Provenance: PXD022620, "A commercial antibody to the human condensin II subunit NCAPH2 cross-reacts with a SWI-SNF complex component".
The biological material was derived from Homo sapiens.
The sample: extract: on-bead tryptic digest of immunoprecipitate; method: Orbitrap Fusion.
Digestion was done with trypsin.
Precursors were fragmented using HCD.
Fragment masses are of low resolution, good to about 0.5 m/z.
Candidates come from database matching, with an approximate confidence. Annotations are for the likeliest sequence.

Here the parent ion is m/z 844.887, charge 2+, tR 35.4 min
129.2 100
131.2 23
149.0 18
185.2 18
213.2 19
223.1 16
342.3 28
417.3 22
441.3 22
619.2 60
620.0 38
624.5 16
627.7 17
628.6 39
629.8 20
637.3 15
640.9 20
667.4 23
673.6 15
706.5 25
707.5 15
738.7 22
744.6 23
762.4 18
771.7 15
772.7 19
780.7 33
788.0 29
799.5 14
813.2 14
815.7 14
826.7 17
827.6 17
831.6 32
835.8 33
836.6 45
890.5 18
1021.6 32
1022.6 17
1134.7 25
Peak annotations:
667.4 → y5
780.7 → y6
637.3 → y10++
744.6 → y12++
788.0 → y13++
417.3 → b4
772.7 → b7
640.9 → b11++
706.5 → b12++
129.2 → y1-H2O
185.2 → b2-NH3
1134.7 → b10-NH3
835.8 → prec-H2O++
Proposed sequence: NSKSPEEHLEEMMK
Estimated probability: 99%
Mods: none
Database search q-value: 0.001
Species: Homo sapiens
Measured neutral mass: 1687.759 Da